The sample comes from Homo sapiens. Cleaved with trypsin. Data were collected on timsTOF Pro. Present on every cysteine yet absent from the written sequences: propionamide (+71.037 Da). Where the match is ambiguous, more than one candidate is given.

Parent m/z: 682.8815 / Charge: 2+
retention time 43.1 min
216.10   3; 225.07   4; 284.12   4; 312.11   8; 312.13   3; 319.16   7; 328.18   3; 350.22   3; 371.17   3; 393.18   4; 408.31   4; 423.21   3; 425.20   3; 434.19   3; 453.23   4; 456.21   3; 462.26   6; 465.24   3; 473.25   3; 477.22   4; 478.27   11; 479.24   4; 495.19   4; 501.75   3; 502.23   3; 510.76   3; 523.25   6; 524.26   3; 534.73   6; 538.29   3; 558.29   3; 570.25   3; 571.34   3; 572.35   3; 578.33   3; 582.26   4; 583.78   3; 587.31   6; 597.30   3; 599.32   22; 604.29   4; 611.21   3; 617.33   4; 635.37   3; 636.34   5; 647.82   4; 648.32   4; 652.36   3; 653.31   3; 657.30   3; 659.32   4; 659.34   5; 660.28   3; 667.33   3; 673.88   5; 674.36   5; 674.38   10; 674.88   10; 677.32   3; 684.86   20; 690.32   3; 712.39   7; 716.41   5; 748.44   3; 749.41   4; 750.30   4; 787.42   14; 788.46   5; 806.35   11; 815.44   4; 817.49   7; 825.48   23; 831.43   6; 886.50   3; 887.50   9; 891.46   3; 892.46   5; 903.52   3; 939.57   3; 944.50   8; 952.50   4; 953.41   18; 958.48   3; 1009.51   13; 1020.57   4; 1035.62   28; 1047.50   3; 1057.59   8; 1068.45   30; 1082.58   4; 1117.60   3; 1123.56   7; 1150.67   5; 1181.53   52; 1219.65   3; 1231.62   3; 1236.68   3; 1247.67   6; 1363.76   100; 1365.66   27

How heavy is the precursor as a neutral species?
1363.748 Da, i.e. (m/z − 1.00728) × 2.

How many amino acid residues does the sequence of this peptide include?
The peptide has 12 residues.

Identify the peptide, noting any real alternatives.
- QSNPLLIHVDTK: confident, 99%

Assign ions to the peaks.
1035.62 (y9); 825.48 (y7); 599.32 (y5); 712.39 (y6); 523.25 (b5-NH3); 462.26 (y4); 673.88 (parent-H2O++); 636.34 (b6-NH3); 674.36 (parent-NH3++); 749.41 (b7-NH3); 1117.60 (b10); 1219.65 (y11-NH3); 312.13 (b3-H2O); 216.10 (b2); 748.44 (b7-H2O); 903.52 (b8); 1236.68 (y11)